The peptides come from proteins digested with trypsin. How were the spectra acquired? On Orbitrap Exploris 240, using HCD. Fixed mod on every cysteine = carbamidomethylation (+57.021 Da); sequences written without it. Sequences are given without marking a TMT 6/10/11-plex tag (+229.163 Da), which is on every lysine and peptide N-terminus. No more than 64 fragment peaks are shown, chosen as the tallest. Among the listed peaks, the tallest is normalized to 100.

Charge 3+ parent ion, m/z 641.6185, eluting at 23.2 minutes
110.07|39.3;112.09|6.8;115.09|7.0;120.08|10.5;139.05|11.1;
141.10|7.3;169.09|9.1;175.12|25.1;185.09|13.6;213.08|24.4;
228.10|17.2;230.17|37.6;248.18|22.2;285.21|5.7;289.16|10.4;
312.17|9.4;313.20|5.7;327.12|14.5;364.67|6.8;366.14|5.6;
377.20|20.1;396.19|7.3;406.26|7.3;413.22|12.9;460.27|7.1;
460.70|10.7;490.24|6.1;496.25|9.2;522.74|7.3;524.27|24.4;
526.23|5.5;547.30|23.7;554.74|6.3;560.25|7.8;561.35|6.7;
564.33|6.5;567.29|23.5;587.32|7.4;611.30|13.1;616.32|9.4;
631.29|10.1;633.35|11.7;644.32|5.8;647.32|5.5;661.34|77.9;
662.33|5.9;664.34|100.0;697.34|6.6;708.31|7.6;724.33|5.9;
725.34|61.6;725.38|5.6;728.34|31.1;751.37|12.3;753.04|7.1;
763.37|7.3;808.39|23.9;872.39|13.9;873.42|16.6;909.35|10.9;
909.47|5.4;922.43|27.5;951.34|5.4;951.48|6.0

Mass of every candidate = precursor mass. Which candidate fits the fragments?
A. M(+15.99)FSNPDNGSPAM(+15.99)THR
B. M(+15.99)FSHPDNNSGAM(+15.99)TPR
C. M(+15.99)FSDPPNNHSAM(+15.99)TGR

Result: A, M(+15.99)FSNPDNGSPAM(+15.99)THR. How many b and y ions does each candidate match? 12 for A, 4 for B and 4 for C.

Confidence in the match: high
Matched peaks:
110.07 imm(H)
112.09 imm(R-17)
120.08 imm(F)
175.12 y1
230.17 cleaved tag
312.17 y2
327.12 NPD internal
364.67 y6^2+
377.20 b1
396.19 y3-17
413.22 y3
460.27 b2-64
496.25 y4-64
524.27 b2
547.30 b3-64
560.25 y4
567.29 y5-64
611.30 b3
631.29 y5
661.34 b4-64
664.34 y6-64
697.34 a4
708.31 b4-17
725.34 b4
728.34 y6
751.37 y7-64
808.39 y8-64
872.39 y8
873.42 b6-64
922.43 y9-64